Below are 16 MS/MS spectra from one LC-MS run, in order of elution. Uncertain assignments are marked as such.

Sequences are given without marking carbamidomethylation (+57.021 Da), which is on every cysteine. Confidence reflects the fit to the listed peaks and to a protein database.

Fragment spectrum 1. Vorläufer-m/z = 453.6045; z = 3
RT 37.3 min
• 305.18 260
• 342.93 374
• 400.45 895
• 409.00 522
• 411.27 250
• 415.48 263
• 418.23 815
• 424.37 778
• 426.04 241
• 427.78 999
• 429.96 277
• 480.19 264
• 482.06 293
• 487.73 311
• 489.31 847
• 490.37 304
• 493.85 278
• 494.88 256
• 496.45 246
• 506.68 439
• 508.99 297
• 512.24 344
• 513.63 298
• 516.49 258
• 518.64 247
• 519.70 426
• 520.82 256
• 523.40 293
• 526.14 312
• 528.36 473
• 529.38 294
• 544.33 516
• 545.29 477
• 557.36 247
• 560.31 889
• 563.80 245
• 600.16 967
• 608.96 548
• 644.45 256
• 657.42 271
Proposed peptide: AAEKKTGLAAIASK, probability 99%
Matched intensity: 36%
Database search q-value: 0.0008
Observed mass: 1357.792 Da
Fragment matches:
y3+: 305.18
b8++: 400.45
y4+: 418.23
y5+: 489.31
y5+ isotope: 490.37
b5+: 528.36
y11++: 544.33
y6+: 560.31
b12++: 563.80
y12++: 608.96
y13++: 644.45

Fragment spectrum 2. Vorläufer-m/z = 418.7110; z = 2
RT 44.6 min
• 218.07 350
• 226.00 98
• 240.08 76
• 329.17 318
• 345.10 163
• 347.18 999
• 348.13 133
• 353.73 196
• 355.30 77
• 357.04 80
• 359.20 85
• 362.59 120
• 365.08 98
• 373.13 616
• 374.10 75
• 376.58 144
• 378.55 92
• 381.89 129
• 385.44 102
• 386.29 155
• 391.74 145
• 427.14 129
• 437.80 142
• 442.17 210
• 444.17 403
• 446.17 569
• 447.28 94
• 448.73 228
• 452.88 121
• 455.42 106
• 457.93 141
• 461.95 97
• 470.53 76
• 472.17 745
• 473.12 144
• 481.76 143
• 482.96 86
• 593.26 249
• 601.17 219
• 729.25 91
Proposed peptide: ENFVEKA, probability 99%
Matched intensity: 49%
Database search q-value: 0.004
Observed mass: 835.407 Da
Fragment matches:
y2+: 218.07
b2-H2O+: 226.00
y3+: 347.18
b3-H2O+: 373.13
y4+: 446.17
y4+ isotope: 447.28
b4-H2O+: 472.17
y5+: 593.26
b5-H2O+: 601.17
b6-H2O+: 729.25

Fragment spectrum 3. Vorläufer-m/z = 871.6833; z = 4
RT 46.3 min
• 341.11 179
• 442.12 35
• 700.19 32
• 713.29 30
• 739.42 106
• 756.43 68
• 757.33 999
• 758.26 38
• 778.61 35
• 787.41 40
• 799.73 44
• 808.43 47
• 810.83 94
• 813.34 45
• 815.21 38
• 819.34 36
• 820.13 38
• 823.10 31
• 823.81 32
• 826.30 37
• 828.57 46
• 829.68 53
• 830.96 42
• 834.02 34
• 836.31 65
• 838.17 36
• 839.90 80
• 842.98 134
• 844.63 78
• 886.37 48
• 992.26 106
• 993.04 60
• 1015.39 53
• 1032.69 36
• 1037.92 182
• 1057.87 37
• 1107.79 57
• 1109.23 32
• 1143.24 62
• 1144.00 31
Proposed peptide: DEKHKRQFEATENAKRKEEIEAQYREGY isolated at M+1, probability 90%
Matched intensity: 21%
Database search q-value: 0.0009
Observed mass: 3482.704 Da (M+1 peak)
Fragment matches:
y6+: 815.21
b14++: 842.98
y7+: 886.37
y16++ or y24+++: 992.26
y8+: 1015.39
y25+++: 1037.92
y18++: 1107.79
y19++: 1143.24

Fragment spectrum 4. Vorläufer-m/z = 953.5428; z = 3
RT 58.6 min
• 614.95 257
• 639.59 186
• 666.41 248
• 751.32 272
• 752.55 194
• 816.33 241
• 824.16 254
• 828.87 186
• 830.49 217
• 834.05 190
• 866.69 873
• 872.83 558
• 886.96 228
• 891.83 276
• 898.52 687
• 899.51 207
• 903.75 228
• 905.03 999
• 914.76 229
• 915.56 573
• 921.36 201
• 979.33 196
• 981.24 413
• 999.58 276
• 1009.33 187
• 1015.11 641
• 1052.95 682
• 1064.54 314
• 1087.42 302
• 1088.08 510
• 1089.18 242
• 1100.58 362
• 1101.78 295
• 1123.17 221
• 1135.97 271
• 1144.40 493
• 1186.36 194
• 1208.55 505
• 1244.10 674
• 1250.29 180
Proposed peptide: DKKAKIASPVAEYVEKTTPGEKKVLQ isolated at M+1, probability 90%
Matched intensity: 34%
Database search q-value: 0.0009
Observed mass: 2857.607 Da (M+1 peak)
Fragment matches:
b6-H2O+: 666.41
b14++: 751.32
b23+++: 834.05
y8+: 898.52
y8+ isotope: 899.51
y9+: 999.58
y20++: 1088.08
y10+: 1100.58
y21++: 1144.40
b22++: 1186.36
y22++: 1208.55
y23++: 1244.10
b23++: 1250.29

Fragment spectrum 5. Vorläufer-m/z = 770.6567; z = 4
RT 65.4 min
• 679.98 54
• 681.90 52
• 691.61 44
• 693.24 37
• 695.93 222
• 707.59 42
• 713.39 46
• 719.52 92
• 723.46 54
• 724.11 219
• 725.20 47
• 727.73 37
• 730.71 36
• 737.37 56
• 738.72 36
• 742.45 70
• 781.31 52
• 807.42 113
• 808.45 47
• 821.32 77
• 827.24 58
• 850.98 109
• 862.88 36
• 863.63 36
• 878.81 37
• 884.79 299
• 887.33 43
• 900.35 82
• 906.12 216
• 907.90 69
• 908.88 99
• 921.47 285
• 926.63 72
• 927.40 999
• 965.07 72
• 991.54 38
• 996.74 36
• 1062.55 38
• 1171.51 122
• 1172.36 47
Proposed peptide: DAIGATAHPHTM(ox)LGVTKQGLAAITMTRGNK isolated at M+2, probability 60%
Observed mass: 3078.598 Da (M+2 peak)
Fragment matches:
b8+: 737.37
y7+: 807.42
y7+ isotope: 808.45
y9+: 991.54
y10+: 1062.55
y22++: 1171.51

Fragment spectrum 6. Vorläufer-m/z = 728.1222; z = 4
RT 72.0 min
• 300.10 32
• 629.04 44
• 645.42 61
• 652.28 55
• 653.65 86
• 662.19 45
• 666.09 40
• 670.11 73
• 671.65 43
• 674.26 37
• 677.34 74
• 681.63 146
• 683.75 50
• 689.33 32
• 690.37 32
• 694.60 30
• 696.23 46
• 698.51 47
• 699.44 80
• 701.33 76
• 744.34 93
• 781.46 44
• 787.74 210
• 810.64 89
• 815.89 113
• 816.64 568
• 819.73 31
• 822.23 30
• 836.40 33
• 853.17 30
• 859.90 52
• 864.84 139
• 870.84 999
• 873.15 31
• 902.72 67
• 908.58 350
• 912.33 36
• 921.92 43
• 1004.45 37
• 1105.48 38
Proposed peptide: DALYSEEFRSHVQKITGCGPLSASKK isolated at M+1, probability 90%
Matched intensity: 46%
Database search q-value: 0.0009
Observed mass: 2908.460 Da (M+1 peak)
Fragment matches:
b3+: 300.10
y20+++: 744.34
y15++: 787.74
y23-H2O+++ or y23-NH3+++: 864.84
y23+++: 870.84
y24+++: 908.58
y10+: 1004.45
y11+: 1105.48

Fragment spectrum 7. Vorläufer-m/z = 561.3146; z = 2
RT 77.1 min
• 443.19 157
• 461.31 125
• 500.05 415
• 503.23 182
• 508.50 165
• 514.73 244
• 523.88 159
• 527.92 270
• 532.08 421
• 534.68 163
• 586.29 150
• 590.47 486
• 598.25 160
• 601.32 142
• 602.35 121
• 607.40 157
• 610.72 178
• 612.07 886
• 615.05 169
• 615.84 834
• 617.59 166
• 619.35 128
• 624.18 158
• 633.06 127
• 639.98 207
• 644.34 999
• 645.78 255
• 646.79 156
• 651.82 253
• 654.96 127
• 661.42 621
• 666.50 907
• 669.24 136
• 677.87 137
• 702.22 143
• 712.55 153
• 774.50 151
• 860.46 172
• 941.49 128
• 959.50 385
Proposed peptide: EAFIASKIVSG, probability 99%
Matched intensity: 28%
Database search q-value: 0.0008
Observed mass: 1120.615 Da
Fragment matches:
b4-H2O+: 443.19
b4+ or y9++: 461.31
y5+: 503.23
b5+: 532.08
y6+: 590.47
b6-H2O+: 601.32
b6+: 619.35
y7+: 661.42
y8+: 774.50
b8+: 860.46
b9-H2O+: 941.49
b9+: 959.50

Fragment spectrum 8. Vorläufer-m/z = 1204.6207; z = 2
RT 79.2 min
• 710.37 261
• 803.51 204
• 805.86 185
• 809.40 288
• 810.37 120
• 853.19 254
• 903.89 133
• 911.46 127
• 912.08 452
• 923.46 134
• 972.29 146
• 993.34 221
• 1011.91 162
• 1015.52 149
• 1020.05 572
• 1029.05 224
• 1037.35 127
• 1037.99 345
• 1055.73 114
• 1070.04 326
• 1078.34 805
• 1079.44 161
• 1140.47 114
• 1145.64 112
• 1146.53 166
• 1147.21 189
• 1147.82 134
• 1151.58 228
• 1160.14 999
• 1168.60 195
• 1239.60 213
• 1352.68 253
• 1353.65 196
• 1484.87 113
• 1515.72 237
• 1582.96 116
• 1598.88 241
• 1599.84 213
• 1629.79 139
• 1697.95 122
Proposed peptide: DAFPAAHVNGCVLYNKGKIVYA isolated at M+1, probability 99%
Matched intensity: 43%
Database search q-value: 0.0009
Observed mass: 2407.227 Da (M+1 peak)
Fragment matches:
b7+: 710.37
b8+: 809.40
b8+ isotope: 810.37
b9+: 923.46
y19++: 1037.99
y9+: 1055.73
b20++: 1078.34
b11+: 1140.47
y10+: 1168.60
b12+: 1239.60
b13+: 1352.68
b13+ isotope: 1353.65
y13+: 1484.87
b14+: 1515.72
y14+: 1598.88
y14+ isotope: 1599.84
b15+: 1629.79
y15+: 1697.95

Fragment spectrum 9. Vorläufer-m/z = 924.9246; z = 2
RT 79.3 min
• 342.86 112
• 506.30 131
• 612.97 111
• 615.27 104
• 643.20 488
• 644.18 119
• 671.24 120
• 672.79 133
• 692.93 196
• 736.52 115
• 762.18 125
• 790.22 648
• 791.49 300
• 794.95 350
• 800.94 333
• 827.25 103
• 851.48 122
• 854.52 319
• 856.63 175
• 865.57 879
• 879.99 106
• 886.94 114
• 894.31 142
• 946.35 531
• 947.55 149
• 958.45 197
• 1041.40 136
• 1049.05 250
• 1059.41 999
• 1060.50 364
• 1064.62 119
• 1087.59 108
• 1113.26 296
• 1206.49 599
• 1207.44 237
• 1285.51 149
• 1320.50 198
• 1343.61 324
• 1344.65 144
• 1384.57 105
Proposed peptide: (+26)-DSNYHFLRPEVSEET, probability 90%
Matched intensity: 71%
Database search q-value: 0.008
Observed mass: 1847.835 Da
Fragment matches:
b4+: 506.30
a5+: 615.27
b5+: 643.20
b5+ isotope: 644.18
y11++: 672.79
b11++: 692.93
b12++: 736.52
a6+: 762.18
y7+ or b6+: 790.22
b13++: 800.94
y14++: 854.52
b14++: 865.57
y8+: 946.35
y8+ isotope: 947.55
b8-H2O+ or y9-H2O+: 1041.40
y9+: 1059.41
y9+ isotope: 1060.50
y10+: 1206.49
y10+ isotope: 1207.44
b10+: 1285.51
y11+: 1343.61
y11+ isotope: 1344.65
b11+: 1384.57

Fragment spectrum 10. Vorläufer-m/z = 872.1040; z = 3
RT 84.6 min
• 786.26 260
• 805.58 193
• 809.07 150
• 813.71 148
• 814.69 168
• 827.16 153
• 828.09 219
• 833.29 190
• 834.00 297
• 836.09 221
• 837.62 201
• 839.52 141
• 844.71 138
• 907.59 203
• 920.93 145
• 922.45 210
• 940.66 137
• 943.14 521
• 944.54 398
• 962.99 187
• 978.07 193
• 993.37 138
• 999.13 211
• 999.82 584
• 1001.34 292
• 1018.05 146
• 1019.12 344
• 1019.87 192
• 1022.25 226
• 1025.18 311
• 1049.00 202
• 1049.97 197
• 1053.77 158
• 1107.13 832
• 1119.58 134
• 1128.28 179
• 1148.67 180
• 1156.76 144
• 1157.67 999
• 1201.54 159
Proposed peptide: DGKTDVLANEEGNRQIPSILSYHG isolated at M+1, probability 90%
Matched intensity: 20%
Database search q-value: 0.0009
Observed mass: 2613.290 Da (M+1 peak)
Fragment matches:
b15++ or y22+++: 814.69
y16++: 907.59
y17++: 943.14
b18++: 962.99
y18++: 999.82
y19++: 1049.00
b21++: 1119.58

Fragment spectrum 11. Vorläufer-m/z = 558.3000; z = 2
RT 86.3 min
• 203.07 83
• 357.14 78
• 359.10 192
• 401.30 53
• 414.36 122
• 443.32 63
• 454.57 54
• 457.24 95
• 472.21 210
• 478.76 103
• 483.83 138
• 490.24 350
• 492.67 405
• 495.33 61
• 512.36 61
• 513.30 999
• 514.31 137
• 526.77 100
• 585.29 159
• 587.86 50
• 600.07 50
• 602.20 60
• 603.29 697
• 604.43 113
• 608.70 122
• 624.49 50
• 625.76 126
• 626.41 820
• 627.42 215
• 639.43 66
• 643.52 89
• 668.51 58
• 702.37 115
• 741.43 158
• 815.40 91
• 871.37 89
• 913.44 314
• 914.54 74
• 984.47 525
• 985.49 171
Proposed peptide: DGKLVIDGN(deam)AI, probability 95%
Matched intensity: 80%
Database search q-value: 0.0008
Observed mass: 1114.585 Da
Fragment matches:
y2+: 203.07
y4-H2O+: 357.14
b4+: 414.36
b9++: 457.24
y5-H2O+ or y9++: 472.21
y5+: 490.24
b10++: 492.67
b5-H2O+: 495.33
b5+: 513.30
b5+ isotope: 514.31
y6-H2O+: 585.29
y6+: 603.29
y6+ isotope: 604.43
b6+: 626.41
b6+ isotope: 627.42
y7+: 702.37
b7+: 741.43
y8+: 815.40
b9+: 913.44
b9+ isotope: 914.54
b10+: 984.47
b10+ isotope: 985.49

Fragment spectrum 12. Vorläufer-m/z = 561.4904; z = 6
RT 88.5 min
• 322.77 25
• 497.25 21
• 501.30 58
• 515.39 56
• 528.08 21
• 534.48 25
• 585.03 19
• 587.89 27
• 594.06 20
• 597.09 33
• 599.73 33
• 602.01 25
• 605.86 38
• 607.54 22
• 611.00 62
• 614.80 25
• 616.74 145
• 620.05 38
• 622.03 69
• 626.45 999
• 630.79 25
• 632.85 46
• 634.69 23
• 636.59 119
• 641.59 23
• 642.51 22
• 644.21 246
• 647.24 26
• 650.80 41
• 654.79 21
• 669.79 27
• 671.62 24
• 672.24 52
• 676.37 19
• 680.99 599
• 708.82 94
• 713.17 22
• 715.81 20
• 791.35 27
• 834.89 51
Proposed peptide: DAKSIEFAPNWVKLYSPKLVKNKLGRVYV isolated at M+1, probability 85%
Matched intensity: 43%
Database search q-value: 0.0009
Observed mass: 3362.899 Da (M+1 peak)
Fragment matches:
b5+: 515.39
y16+++ or b6-H2O+: 626.45
b6+: 644.21
y12++: 708.82
b7+: 791.35

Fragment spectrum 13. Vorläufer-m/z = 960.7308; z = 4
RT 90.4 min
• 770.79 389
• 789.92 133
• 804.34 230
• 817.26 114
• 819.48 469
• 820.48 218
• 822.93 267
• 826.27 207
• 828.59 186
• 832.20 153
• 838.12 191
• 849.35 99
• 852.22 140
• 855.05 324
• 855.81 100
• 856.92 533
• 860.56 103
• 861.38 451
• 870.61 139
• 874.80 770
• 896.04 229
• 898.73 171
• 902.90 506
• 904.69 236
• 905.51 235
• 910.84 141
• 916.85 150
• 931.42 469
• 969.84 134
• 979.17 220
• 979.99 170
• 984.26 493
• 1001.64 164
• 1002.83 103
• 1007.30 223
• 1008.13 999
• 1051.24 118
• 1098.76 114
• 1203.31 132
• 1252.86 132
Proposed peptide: DQGGSQARFLLSRLNPSETHNTTSMYGAPPAHAILT isolated at M+1, probability 90%
Matched intensity: 16%
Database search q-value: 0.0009
Observed mass: 3838.894 Da (M+1 peak)
Fragment matches:
y22+++ or b21+++: 770.79
y8+: 819.48
y8+ isotope: 820.48
y16++ or b15++: 822.93
b18++: 979.17
y21++: 1098.76

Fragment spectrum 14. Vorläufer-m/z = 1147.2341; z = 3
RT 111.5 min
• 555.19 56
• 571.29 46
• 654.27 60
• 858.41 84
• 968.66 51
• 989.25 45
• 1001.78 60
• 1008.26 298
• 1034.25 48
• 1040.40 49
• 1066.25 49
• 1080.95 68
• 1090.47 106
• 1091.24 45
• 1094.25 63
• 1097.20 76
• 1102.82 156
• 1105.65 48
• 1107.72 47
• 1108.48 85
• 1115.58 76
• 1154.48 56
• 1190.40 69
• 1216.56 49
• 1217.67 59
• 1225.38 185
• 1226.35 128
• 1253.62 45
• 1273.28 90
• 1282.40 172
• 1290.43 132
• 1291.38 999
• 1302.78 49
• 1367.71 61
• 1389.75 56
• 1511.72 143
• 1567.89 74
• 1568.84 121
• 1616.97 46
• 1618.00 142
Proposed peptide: DRAEVGTKSLSAQFGGMSLGADGAAAMPTNELVSV isolated at M+2, probability 85%
Matched intensity: 26%
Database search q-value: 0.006
Observed mass: 3438.680 Da (M+2 peak)
Fragment matches:
b5+: 571.29
y8+: 858.41
b19++: 968.66
b31+++: 1008.26
b22++: 1090.47
y34+++: 1108.48
b26++: 1225.38
b27++: 1290.43
b29++: 1389.75
b32++: 1567.89

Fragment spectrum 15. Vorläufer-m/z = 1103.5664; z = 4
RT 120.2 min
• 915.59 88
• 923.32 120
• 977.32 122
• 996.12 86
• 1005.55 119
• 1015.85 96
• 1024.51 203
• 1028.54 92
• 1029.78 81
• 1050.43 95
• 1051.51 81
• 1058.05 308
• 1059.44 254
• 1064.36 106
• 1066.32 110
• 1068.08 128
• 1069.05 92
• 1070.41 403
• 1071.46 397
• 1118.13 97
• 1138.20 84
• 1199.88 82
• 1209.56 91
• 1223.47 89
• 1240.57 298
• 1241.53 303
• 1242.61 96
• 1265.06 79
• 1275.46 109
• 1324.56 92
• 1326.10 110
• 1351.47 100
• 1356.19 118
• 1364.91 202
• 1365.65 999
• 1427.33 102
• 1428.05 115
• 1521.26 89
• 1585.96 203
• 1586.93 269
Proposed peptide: DLLTNVYGLKKDQLYVTYFGGHEESGLEPDLEARQLWL isolated at M+1, probability 90%
Matched intensity: 15%
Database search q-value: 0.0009
Observed mass: 4410.236 Da (M+1 peak)
Fragment matches:
y7+: 915.59
y8+: 1028.54
b19++: 1138.20
y10+: 1240.57
y22-H2O++: 1265.06
b25-H2O++ or b37+++: 1427.33
b27++: 1521.26
b28++: 1585.96

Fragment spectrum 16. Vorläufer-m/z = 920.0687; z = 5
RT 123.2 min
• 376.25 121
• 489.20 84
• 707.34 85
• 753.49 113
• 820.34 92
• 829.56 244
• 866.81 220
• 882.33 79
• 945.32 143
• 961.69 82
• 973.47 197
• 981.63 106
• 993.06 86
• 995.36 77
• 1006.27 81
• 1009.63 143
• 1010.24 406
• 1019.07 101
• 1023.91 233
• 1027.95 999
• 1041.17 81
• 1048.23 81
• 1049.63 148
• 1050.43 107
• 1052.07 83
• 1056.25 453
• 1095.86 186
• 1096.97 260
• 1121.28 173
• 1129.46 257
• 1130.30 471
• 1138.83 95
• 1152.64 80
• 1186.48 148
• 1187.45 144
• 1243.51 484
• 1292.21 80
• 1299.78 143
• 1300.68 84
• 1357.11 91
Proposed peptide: DPYLAFIAYEKGGNDTEIINLCNENSMFKQLARYLLKRS isolated at M+1, probability 85%
Matched intensity: 29%
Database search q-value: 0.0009
Observed mass: 4595.307 Da (M+1 peak)
Fragment matches:
b3+: 376.25
b4+: 489.20
b6+: 707.34
b7+: 820.34
y21+++: 866.81
y17++: 1049.63
b19++: 1056.25
y28+++: 1095.86
y19++: 1186.48
y20++: 1243.51
y21++: 1299.78

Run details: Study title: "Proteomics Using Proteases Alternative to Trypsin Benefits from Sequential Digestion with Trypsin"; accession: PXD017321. Species of origin: Schizosaccharomyces pombe OY26. The study compares proteases alternative to trypsin (elastase, AspN, GluC, chymotrypsin, proteinase K), alone or in sequential digestion with trypsin, for protein identification and sequence coverage in fission yeast whole cell lysates. The runs deposited here are replicate digests of one lysate with AspN or GluC. Sample conditions: strain: oy26; material: whole cell lysate; extract: in-gel digest with AspN. Enzymatic digestion was performed using Asp-N. The fragmentation method was CID, and the measurements were made on LTQ Orbitrap Elite. Fragment tolerance: 0.5 m/z.